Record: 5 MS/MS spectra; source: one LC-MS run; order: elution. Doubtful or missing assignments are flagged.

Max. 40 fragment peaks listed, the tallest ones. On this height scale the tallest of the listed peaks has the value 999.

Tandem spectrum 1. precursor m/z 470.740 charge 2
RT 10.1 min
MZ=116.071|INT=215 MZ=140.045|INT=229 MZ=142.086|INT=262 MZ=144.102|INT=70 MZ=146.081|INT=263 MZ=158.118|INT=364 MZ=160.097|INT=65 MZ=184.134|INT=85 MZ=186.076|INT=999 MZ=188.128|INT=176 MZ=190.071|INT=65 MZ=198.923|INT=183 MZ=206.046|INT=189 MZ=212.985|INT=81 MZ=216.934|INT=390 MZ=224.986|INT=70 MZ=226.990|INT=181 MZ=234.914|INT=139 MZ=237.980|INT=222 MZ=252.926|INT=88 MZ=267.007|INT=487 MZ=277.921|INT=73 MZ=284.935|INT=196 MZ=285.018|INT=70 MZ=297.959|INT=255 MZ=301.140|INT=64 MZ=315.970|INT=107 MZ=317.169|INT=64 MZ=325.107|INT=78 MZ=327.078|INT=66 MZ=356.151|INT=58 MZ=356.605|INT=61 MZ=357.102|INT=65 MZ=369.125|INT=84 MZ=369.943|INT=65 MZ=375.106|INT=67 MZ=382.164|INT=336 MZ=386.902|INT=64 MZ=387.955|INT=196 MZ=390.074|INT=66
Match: unassigned

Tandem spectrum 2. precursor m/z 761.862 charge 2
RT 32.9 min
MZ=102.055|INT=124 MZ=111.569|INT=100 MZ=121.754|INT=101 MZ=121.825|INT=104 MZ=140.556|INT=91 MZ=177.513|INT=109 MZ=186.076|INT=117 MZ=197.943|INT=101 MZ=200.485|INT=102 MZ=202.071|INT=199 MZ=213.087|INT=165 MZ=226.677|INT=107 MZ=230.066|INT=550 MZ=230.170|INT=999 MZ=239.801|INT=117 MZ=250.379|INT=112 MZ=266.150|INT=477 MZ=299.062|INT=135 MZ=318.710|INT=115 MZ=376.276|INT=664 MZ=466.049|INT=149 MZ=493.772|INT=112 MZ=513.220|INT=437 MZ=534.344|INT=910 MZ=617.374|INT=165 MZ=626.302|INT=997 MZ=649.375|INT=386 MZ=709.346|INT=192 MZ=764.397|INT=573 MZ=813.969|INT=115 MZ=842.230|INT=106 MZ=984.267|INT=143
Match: unidentified

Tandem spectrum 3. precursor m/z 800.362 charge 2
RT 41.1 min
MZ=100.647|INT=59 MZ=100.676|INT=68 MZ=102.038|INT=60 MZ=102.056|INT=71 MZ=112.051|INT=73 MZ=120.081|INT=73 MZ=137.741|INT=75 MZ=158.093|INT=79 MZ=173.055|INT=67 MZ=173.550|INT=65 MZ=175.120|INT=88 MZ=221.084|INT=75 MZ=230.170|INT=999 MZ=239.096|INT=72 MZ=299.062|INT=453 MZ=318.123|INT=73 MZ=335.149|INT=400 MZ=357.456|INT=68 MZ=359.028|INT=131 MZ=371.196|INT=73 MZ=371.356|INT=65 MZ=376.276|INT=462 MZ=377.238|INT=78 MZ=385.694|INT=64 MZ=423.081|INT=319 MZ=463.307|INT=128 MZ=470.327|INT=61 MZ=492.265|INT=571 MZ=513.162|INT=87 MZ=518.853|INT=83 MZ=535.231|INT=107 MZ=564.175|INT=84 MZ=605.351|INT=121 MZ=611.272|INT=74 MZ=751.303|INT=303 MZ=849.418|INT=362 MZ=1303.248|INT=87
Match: (+229.16)-FDIEDSEAEC(+57.02)R, confident, 99%
Modified residues: a TMT 6/10/11-plex tag on the N-terminus and carbamidomethylation on C10; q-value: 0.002; Source protein: Microtubule-actin cross-linking factor 1, isoforms 1/2/3/4 (Macf1, Q9QXZ0); Order not fixed by the main ion series: E4-D5, S6-E7, A8-E9
Fragment ions:
MZ=100.647|INT=59(n/a) MZ=100.676|INT=68(n/a) MZ=102.038|INT=60(n/a) MZ=102.056|INT=71(Imm-E) MZ=112.051|INT=73(n/a) MZ=120.081|INT=73(Imm-F) MZ=137.741|INT=75(n/a) MZ=158.093|INT=79(y1-NH3) MZ=173.055|INT=67(n/a) MZ=173.550|INT=65(n/a) MZ=175.120|INT=88(y1) MZ=221.084|INT=75(n/a) MZ=230.170|INT=999(cleaved tag) MZ=239.096|INT=72(n/a) MZ=299.062|INT=453(n/a) MZ=318.123|INT=73(y2-NH3) MZ=335.149|INT=400(y2) MZ=357.456|INT=68(n/a) MZ=359.028|INT=131(n/a) MZ=371.196|INT=73(n/a) MZ=371.356|INT=65(n/a) MZ=376.276|INT=462(n/a) MZ=377.238|INT=78(b1) MZ=385.694|INT=64(n/a) MZ=423.081|INT=319(n/a) MZ=463.307|INT=128(n/a) MZ=470.327|INT=61(n/a) MZ=492.265|INT=571(b2) MZ=513.162|INT=87(n/a) MZ=518.853|INT=83(n/a) MZ=535.231|INT=107(y4) MZ=564.175|INT=84(n/a) MZ=605.351|INT=121(b3) MZ=611.272|INT=74(n/a) MZ=751.303|INT=303(y6) MZ=849.418|INT=362(b5) MZ=1303.248|INT=87(n/a)

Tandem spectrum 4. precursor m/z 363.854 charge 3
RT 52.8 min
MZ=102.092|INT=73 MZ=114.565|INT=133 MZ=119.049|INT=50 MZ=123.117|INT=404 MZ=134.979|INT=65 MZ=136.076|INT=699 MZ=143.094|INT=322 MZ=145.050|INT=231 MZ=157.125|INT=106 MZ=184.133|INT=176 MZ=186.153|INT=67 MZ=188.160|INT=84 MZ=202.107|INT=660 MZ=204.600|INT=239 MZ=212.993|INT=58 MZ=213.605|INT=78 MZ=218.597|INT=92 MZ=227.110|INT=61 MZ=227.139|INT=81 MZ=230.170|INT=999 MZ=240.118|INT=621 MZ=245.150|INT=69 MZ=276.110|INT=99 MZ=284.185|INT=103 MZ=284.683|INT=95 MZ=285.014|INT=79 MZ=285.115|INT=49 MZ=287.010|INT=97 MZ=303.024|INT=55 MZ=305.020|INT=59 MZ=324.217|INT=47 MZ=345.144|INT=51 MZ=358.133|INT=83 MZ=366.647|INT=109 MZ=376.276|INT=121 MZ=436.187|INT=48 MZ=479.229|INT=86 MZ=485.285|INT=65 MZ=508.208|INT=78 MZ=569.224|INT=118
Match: no confident match

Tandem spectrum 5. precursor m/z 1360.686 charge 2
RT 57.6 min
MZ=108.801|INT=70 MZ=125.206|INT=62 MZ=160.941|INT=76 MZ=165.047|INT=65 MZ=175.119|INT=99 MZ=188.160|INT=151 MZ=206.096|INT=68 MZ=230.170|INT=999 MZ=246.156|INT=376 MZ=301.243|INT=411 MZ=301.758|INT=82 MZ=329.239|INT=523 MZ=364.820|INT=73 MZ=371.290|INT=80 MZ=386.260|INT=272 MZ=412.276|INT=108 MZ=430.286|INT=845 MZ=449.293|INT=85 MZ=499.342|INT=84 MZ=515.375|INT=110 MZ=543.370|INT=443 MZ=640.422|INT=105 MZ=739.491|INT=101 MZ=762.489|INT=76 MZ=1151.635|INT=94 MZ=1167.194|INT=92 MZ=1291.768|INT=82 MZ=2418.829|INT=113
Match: (+229.16)-VTLPVPDQEGQEEFYVLGEDAR, fairly confident, 90%
Modified residues: a TMT 6/10/11-plex tag on the N-terminus; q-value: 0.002; Source protein: UBX domain-containing protein 6 (Ubxn6, Q99PL6); Order not fixed by the main ion series: P6-D20
Fragment ions:
MZ=108.801|INT=70(n/a) MZ=125.206|INT=62(n/a) MZ=160.941|INT=76(n/a) MZ=165.047|INT=65(n/a) MZ=175.119|INT=99(y1) MZ=188.160|INT=151(n/a) MZ=206.096|INT=68(n/a) MZ=230.170|INT=999(cleaved tag) MZ=246.156|INT=376(y2) MZ=301.243|INT=411(a1) MZ=301.758|INT=82(n/a) MZ=329.239|INT=523(b1) MZ=364.820|INT=73(n/a) MZ=371.290|INT=80(n/a) MZ=386.260|INT=272(n/a) MZ=412.276|INT=108(b2-H2O) MZ=430.286|INT=845(b2) MZ=449.293|INT=85(n/a) MZ=499.342|INT=84(n/a) MZ=515.375|INT=110(a3) MZ=543.370|INT=443(b3) MZ=640.422|INT=105(b4) MZ=739.491|INT=101(b5) MZ=762.489|INT=76(n/a) MZ=1151.635|INT=94(n/a) MZ=1167.194|INT=92(n/a) MZ=1291.768|INT=82(n/a) MZ=2418.829|INT=113(n/a)

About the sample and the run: The sample was prepared from Mus musculus. The sample: strain: C57BL/6 background; material: tibialis anterior muscle; health: mixed: healthy and Duchenne muscular dystrophy models; time: 16 weeks of age; multiplexed genotypes: wild type, mdx, mdx52 (3 mice each); fraction: IEF fraction 05. Digested with trypsin. These are HCD spectra acquired on Q Exactive.